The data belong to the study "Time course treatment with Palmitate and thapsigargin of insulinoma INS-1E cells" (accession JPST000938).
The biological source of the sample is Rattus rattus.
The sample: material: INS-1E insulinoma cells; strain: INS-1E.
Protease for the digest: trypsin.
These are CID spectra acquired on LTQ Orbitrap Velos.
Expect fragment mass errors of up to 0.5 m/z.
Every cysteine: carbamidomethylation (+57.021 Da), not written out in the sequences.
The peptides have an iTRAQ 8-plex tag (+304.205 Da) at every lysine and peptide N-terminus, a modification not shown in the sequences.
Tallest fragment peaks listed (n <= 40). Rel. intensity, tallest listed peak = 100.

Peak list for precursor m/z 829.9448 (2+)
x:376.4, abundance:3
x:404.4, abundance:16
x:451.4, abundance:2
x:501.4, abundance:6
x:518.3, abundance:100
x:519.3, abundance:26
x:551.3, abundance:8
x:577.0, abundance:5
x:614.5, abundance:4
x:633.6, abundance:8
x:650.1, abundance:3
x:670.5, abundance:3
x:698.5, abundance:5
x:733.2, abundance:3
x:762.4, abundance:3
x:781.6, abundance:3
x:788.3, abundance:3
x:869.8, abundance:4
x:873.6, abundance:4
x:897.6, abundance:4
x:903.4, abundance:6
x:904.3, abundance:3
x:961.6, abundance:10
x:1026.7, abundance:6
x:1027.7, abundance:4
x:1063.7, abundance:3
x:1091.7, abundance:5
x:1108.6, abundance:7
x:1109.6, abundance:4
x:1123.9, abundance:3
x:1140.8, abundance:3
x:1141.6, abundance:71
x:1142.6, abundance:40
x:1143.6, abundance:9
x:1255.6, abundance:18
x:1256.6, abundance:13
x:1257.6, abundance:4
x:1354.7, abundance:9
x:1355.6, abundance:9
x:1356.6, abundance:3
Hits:
#1 VFFQAEDPFVR (99%)
PTMs: only the fixed ones | Elemental formula: C72[13C]7H115N18[15N]O20 | Calculated monoisotopic mass: 1657.8771 Da | Precursor mass error: -1.2 ppm | Intensity explained: 81% | Backbone bonds with an ion: 6 of 10
Assignments: a1 at 376.4, b1 at 404.4, y4-NH3 at 501.4, y4 at 518.3, y4 isotope at 519.3, b2 at 551.3, y5 at 633.6, a3 at 670.5, b3 at 698.5, y6 at 762.4, b5 at 897.6, y8 at 961.6, b6 at 1026.7, b6 isotope at 1027.7, y9-NH3 at 1091.7, y9 at 1108.6, y9 isotope at 1109.6, b7 at 1141.6, b7 isotope at 1142.6, y10 at 1255.6, y10 isotope at 1256.6